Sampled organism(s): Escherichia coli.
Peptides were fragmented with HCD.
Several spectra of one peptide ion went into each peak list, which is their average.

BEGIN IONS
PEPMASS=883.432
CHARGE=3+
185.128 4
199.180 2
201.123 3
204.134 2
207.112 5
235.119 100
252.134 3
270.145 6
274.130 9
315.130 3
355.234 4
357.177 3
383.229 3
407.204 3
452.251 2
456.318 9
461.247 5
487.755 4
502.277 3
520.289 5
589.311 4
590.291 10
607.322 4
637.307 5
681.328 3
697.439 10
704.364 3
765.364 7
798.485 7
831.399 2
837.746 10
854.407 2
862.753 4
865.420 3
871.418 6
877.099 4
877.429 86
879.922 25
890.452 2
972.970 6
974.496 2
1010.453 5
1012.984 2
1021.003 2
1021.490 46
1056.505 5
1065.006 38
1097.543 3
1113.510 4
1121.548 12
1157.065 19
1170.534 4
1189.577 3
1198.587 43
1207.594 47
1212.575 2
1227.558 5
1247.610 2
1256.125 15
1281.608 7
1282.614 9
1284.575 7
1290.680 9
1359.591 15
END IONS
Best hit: HPTAISPWPGAATGSGGEIRDEGATGR (0.99)
Molecular formula: C112H174N36O39
Matched intensity: 77%
Source protein: Phosphoribosylformylglycinamidine synthase (purL, P15254)
Location: 298-324
Taxon: Escherichia coli
Fragment annotation: 461.247 y5 | 590.291 y6 | 974.496 y9 | 487.755 y9++ | 681.328 y14++ | 831.399 y18++ | 879.922 y19++ | 972.970 y20++ | 1021.490 y21++ | 1065.006 y22++ | 1121.548 y23++ | 1157.065 y24++ | 1207.594 y25++ | 1256.125 y26++ | 837.746 y26+++ | 235.119 b2 | 407.204 b4 | 520.289 b5 | 607.322 b6 | 890.452 b8 | 871.418 y19-NH3++ | 1012.984 y21-NH3++ | 1198.587 y25-H2O++ | 1247.610 y26-NH3++ | 502.277 b5-H2O | 589.311 b6-H2O | 1021.003 b21-H2O++ | 877.429 p-H2O+++ | 185.128 int AI | 201.123 int IS | 252.134 int PTA-H2O | 270.145 int PTA | 357.177 int GGEI | 383.229 int PTAI